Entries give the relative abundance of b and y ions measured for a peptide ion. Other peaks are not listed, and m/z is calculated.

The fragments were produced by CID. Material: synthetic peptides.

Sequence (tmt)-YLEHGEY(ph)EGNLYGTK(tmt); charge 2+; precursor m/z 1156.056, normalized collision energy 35
-----
376.28 <380> [y1]
393.23 <230> [b1]
477.32 <90> [y2]
491.28 <30> [y7(2+)]
506.32 <330> [b2]
534.34 <470> [y3]
555.80 <10> [y8(2+)]
601.26 <50> [b7(2+)]
635.36 <999> [b3]
665.78 <70> [b8(2+)]
677.32 <80> [y9(2+)]
694.29 <100> [b9(2+)]
697.41 <450> [y4]
741.84 <20> [y10(2+)]
751.31 <70> [b10(2+)]
770.35 <40> [y11(2+)]
772.42 <679> [b4]
807.86 <40> [b11(2+)]
810.49 <250> [y5]
829.44 <230> [b5]
838.88 <140> [y12(2+)]
889.39 <70> [b12(2+)]
903.40 <50> [y13(2+)]
917.90 <70> [b13(2+)]
924.54 <200> [y6]
958.48 <500> [b6]
959.94 <200> [y14(2+)]
968.42 <290> [b14(2+)]
981.56 <549> [y7]
1110.60 <300> [y8]
1201.51 <100> [b7]
1330.56 <599> [b8]
1353.63 <250> [y9]
1387.58 <120> [b9]
1482.67 <40> [y10]
1501.62 <220> [b10]
1539.69 <659> [y11]
1614.70 <250> [b11]
1676.75 <519> [y12]
1777.77 <280> [b12]
1805.79 <80> [y13]
1834.79 <60> [b13]
1918.88 <150> [y14]
1935.84 <50> [b14]
-----

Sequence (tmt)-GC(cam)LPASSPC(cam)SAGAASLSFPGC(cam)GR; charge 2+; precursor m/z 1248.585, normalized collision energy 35
-----
447.22 <370> [b2]
449.19 <20> [y4]
546.25 <440> [y5]
560.31 <539> [b3]
561.77 <90> [y11(2+)]
590.28 <20> [y12(2+)]
657.36 <90> [b4]
693.31 <170> [y6]
728.40 <300> [b5]
749.33 <10> [y15(2+)]
780.35 <320> [y7]
797.86 <110> [y16(2+)]
815.43 <360> [b6]
841.37 <10> [y17(2+)]
884.89 <210> [y18(2+)]
893.43 <170> [y8]
902.46 <440> [b7]
920.41 <20> [y19(2+)]
968.94 <50> [y20(2+)]
980.46 <340> [y9]
999.51 <20> [b8]
1025.48 <30> [y21(2+)]
1051.50 <280> [y10]
1105.49 <10> [y22(2+)]
1122.54 <160> [y11]
1159.54 <110> [b9]
1179.56 <460> [y12]
1250.59 <40> [y13]
1317.61 <190> [b11]
1337.63 <170> [y14]
1374.63 <110> [b12]
1445.67 <200> [b13]
1497.66 <70> [y15]
1516.71 <200> [b14]
1594.71 <999> [y16]
1603.74 <130> [b15]
1681.74 <320> [y17]
1716.82 <140> [b16]
1768.77 <290> [y18]
1803.86 <130> [b17]
1839.81 <60> [y19]
1936.86 <869> [y20]
1950.93 <190> [b18]
-----

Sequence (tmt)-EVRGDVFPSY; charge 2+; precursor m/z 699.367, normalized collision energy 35
-----
269.11 <110> [y2]
359.21 <110> [b1]
366.17 <440> [y3]
393.72 <999> [b5(2+)]
443.25 <260> [b6(2+)]
458.28 <70> [b2]
470.73 <10> [y8(2+)]
513.23 <130> [y4]
516.79 <669> [b7(2+)]
565.31 <480> [b8(2+)]
608.83 <549> [b9(2+)]
612.30 <20> [y5]
614.38 <80> [b3]
671.40 <70> [b4]
786.43 <330> [b5]
885.50 <230> [b6]
940.45 <40> [y8]
1032.57 <939> [b7]
1039.52 <150> [y9]
1216.65 <30> [b9]
-----

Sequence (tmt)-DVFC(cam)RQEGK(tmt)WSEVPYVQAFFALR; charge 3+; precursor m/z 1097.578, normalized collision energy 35
-----
345.20 <82> [b1]
444.27 <27> [b2]
506.31 <14> [y4]
582.79 <82> [b7(2+)]
591.33 <27> [b3]
606.33 <41> [y10(2+)]
653.38 <27> [y5]
720.39 <55> [y12(2+)]
724.41 <68> [y6]
751.36 <14> [b4]
763.90 <27> [y13(2+)]
789.93 <96> [b9(2+)]
852.47 <137> [y7]
856.94 <68> [y14(2+)]
882.97 <68> [b10(2+)]
907.47 <41> [b5]
926.48 <164> [b11(2+)]
951.54 <96> [y8]
991.00 <999> [b12(2+)]
1035.52 <82> [b6]
1040.54 <629> [b13(2+)]
1064.08 <438> [y16(2+)]
1089.06 <68> [b14(2+)]
1114.60 <41> [y9]
1128.60 <41> [y17(2+)]
1164.57 <164> [b7]
1170.60 <96> [b15(2+)]
1192.63 <55> [y18(2+)]
1211.66 <958> [y10]
1220.13 <110> [b16(2+)]
1221.59 <55> [b8]
1270.68 <41> [y19(2+)]
1284.16 <82> [b17(2+)]
1310.73 <315> [y11]
1319.68 <82> [b18(2+)]
1350.70 <27> [y20(2+)]
1393.21 <55> [b19(2+)]
1424.23 <123> [y21(2+)]
1439.77 <96> [y12]
1466.75 <82> [b20(2+)]
1473.77 <137> [y22(2+)]
1502.27 <96> [b21(2+)]
1526.80 <82> [y13]
1558.81 <219> [b22(2+)]
1712.88 <55> [y14]
1851.96 <27> [b11]
-----

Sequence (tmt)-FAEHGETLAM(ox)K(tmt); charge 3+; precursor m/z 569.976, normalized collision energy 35
-----
188.64 <30> [y1(2+)]
297.68 <40> [y3(2+)]
354.22 <30> [y4(2+)]
357.69 <220> [b4(2+)]
376.28 <999> [y1]
377.24 <130> [b1]
386.20 <120> [b5(2+)]
404.74 <90> [y5(2+)]
448.28 <110> [b2]
450.72 <639> [b6(2+)]
469.26 <60> [y6(2+)]
497.78 <50> [y7(2+)]
501.25 <769> [b7(2+)]
523.31 <480> [y2]
557.79 <849> [b8(2+)]
577.32 <110> [b3]
593.31 <789> [b9(2+)]
594.35 <769> [y3]
630.83 <40> [y9(2+)]
666.34 <80> [y10(2+)]
666.83 <260> [b10(2+)]
707.43 <320> [y4]
714.38 <140> [b4]
771.40 <60> [b5]
808.48 <170> [y5]
900.44 <30> [b6]
937.52 <20> [y6]
994.54 <30> [y7]
-----

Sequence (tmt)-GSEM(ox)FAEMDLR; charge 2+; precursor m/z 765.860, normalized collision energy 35
-----
288.20 <100> [y2]
534.27 <10> [y4]
734.35 <999> [y6]
997.45 <10> [b7]
1243.52 <90> [b9]
1244.53 <50> [y10]
-----

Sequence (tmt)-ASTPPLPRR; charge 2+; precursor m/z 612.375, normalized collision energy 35
-----
175.12 <119> [y1]
301.21 <119> [b1]
319.71 <24> [y5(2+)]
368.23 <24> [y6(2+)]
388.24 <71> [b2]
428.27 <48> [y3]
489.29 <238> [b3]
525.32 <262> [b8(2+)]
586.34 <48> [b4]
735.46 <238> [y6]
796.48 <190> [b6]
836.51 <48> [y7]
923.54 <48> [y8]
1049.63 <999> [b8]
-----

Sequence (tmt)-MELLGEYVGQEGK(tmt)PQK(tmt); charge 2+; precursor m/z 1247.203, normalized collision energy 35
-----
361.21 <10> [b1]
376.28 <200> [y1]
490.25 <470> [b2]
504.33 <20> [y2]
601.39 <999> [y3]
603.34 <340> [b3]
665.40 <60> [y8(2+)]
714.93 <100> [y9(2+)]
716.42 <460> [b4]
773.44 <240> [b5]
796.46 <80> [y10(2+)]
860.99 <100> [y11(2+)]
889.50 <160> [y12(2+)]
902.49 <759> [b6]
946.04 <130> [y13(2+)]
947.01 <210> [b13(2+)]
958.64 <180> [y4]
995.54 <40> [b14(2+)]
1002.58 <80> [y14(2+)]
1015.67 <739> [y5]
1059.57 <120> [b15(2+)]
1065.55 <749> [b7]
1067.10 <150> [y15(2+)]
1144.71 <270> [y6]
1164.62 <759> [b8]
1221.64 <150> [b9]
1272.77 <80> [y7]
1329.79 <979> [y8]
1349.70 <200> [b10]
1428.86 <320> [y9]
1478.74 <450> [b11]
1535.76 <70> [b12]
1591.92 <420> [y10]
1720.96 <60> [y11]
1777.98 <400> [y12]
1891.07 <130> [y13]
1893.02 <589> [b13]
1990.07 <10> [b14]
-----

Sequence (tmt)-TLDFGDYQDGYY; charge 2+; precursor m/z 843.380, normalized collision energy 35
-----
345.14 <125> [y2]
402.17 <42> [y3]
444.30 <167> [b2]
517.19 <167> [y4]
559.33 <291> [b3]
645.25 <250> [y5]
706.40 <208> [b4]
763.42 <83> [b5]
808.31 <167> [y6]
878.45 <375> [b6]
980.36 <83> [y8]
1041.51 <500> [b7]
1127.43 <125> [y9]
1169.57 <541> [b8]
1242.46 <83> [y10]
1284.59 <208> [b9]
1341.62 <999> [b10]
-----

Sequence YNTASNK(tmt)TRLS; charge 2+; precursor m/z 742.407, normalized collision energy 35
-----
278.11 <60> [b2]
379.16 <50> [b3]
417.27 <30> [y5(2+)]
474.30 <130> [y6(2+)]
476.28 <20> [y4]
517.81 <80> [y7(2+)]
537.23 <10> [b5]
553.33 <60> [y8(2+)]
555.29 <20> [b8(2+)]
603.85 <150> [y9(2+)]
633.34 <999> [b9(2+)]
651.27 <40> [b6]
660.88 <250> [y10(2+)]
689.89 <509> [b10(2+)]
833.54 <40> [y5]
947.58 <110> [y6]
1008.53 <60> [b7]
1034.62 <170> [y7]
1105.65 <80> [y8]
1109.58 <30> [b8]
1206.70 <50> [y9]
1265.68 <20> [b9]
-----